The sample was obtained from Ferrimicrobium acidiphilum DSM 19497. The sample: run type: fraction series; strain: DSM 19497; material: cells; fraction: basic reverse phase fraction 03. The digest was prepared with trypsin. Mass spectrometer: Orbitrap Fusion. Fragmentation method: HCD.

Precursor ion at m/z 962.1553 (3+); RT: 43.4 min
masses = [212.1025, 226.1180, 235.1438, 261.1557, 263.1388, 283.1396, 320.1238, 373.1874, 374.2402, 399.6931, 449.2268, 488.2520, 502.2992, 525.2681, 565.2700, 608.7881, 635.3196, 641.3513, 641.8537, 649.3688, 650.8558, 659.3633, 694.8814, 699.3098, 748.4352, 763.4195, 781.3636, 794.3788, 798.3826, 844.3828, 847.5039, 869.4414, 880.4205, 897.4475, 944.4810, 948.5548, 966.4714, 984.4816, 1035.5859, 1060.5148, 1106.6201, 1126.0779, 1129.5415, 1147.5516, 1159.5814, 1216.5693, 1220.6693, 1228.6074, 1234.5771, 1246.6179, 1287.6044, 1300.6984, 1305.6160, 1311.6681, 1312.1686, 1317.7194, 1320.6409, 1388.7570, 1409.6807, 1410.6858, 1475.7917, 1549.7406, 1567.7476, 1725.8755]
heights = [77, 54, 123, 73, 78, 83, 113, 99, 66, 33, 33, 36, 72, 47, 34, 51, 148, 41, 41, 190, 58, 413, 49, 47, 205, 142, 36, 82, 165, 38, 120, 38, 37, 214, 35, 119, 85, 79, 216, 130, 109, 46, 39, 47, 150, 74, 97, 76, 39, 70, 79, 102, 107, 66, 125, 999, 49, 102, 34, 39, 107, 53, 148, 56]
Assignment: YVPGAFPDNVVSYSAPNASTVVFQLNK
Certainty: very high, 99%
Competing matches: none
Elemental formula: C133H198N32O40
Theoretical neutral mass: 2883.4443 Da
Matched intensity: 72%
From protein: Periplasmic oligopeptide-binding protein (oppA, A0A0D8FXN5)
Location: 164-190
Species: Ferrimicrobium acidiphilum
Measured neutral mass: 2883.444 Da
Cleavage: one end was not made by the enzyme
Residues the ladder does not order: Y1-V2, P3-A5, P7-V10, N26-K27
Fragment assignments: 212.1025 [internal PN] | 226.1180 [internal PGA] | 235.1438 [a2] | 261.1557 [y2] | 263.1388 [b2] | 283.1396 [internal APN] | 373.1874 [internal PGAF] | 374.2402 [y3] | 488.2520 [b5] | 502.2992 [y4] | 525.2681 [internal PDNVV] | 635.3196 [b6] | 649.3688 [y5] | 650.8558 [y12-NH3++] | 659.3633 [y12++] | 694.8814 [y13++] | 748.4352 [y6] | 847.5039 [y7] | 948.5548 [y8] | 1035.5859 [y9] | 1060.5148 [b10] | 1106.6201 [y10] | 1159.5814 [b11] | 1220.6693 [y11] | 1228.6074 [b12-H2O] | 1246.6179 [b12] | 1300.6984 [y12-NH3] | 1311.6681 [y25++] | 1312.1686 [y25++ isotope] | 1317.7194 [y12] | 1388.7570 [y13] | 1409.6807 [b13] | 1410.6858 [b13 isotope] | 1475.7917 [y14] | 1549.7406 [b15-H2O] | 1567.7476 [b15] | 1725.8755 [y16]